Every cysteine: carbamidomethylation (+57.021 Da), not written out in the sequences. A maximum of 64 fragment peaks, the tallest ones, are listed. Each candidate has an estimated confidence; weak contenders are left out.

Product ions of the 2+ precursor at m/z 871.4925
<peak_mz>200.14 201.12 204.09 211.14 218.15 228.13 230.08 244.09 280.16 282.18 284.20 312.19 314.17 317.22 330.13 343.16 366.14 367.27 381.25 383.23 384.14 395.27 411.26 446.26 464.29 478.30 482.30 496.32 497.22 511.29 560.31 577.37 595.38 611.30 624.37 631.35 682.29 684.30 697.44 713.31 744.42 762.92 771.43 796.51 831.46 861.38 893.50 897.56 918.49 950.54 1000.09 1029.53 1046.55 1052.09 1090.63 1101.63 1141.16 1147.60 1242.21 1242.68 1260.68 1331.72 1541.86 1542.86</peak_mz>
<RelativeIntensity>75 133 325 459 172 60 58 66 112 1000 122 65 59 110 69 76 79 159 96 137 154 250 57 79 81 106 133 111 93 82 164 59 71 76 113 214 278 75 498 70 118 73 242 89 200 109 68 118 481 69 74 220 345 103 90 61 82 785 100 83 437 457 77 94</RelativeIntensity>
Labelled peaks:
200.14 y2-H2O
201.12 b2
211.14 int. PL
218.15 y2
244.09 int. NE
280.16 b3-H2O
282.18 int. PLA
312.19 int. TPL
317.22 y3
343.16 int. NEV
383.23 int. TPLA
395.27 int. PLAL
411.26 b4
446.26 y4
464.29 b5-H2O
482.30 b5
560.31 y5
577.37 b6-H2O
595.38 b6
624.37 int. PLALTQ
631.35 y6
744.42 y7
762.92 y15-NH3^2+
771.43 y15^2+
831.46 y8
893.50 b9-H2O
918.49 y9
1029.53 y10-NH3
1046.55 y10
1147.60 y11
1242.68 y12-H2O
1260.68 y12
1331.72 y13
1541.86 y15
1542.86 y15 isotope
Likeliest peptide: VTPLALTQSSLANEVAK
ID confidence: high
Modifications: none; Monoisotopic mass: 1740.9622 Da; Mass error: +4.8 ppm; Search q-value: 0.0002; Source protein: Probable elongation factor 1-delta isoform X1 (LOC113518121, A0A6J1WZY9); Protein positions: 32-48; Precursor neutral mass: 1740.970 Da; Residues whose order the peaks leave open: V1-T2, P3-L4, A16-K17

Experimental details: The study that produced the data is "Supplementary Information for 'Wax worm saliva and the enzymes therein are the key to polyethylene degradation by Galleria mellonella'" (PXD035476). The sample was taken from Galleria mellonella. The peptides result from digestion with trypsin. Instrument = Q Exactive HF.